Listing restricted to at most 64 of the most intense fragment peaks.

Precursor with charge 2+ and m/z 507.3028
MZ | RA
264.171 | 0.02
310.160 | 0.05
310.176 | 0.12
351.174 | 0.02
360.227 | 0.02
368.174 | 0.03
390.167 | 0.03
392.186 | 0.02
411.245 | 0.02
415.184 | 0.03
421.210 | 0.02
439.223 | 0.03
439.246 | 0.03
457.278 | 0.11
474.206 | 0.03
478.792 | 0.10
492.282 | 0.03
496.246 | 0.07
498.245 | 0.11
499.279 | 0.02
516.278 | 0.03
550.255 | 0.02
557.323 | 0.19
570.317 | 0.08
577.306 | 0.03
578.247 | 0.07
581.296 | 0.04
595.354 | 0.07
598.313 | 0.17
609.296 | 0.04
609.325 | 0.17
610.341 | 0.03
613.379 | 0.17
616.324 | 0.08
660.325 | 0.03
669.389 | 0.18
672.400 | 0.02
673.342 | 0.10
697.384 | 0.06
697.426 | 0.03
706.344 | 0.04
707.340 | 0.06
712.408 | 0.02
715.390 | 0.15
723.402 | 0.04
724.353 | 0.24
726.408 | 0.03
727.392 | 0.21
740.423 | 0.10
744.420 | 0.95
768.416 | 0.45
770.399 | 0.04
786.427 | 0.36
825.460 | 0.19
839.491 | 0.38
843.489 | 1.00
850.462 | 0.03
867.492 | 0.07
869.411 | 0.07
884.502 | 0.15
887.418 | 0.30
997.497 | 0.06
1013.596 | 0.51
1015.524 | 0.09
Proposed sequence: GLVMRPNVK - near certain, 99%
Modified residues: none
Explained intensity: 53%
Bond coverage: 8 of 8
Measured neutral mass: 1012.591 Da
Order not shown by the fragments: none
Fragment assignments:
m/z 360.227: y3
m/z 457.278: y4
m/z 613.379: y5
m/z 744.420: y6
m/z 843.489: y7
m/z 478.792: y8++
m/z 557.323: b5
m/z 768.416: b7
m/z 867.492: b8
m/z 727.392: y6-NH3
m/z 850.462: b8-NH3
m/z 740.423: a7
m/z 839.491: a8
m/z 1013.596: prec

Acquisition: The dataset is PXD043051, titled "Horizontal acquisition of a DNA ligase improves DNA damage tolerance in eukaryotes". Biological source: Adineta vaga. Sample details: material: whole animal soluble protein extract. Proteins were cut into peptides with trypsin. Source instrument: timsTOF Pro.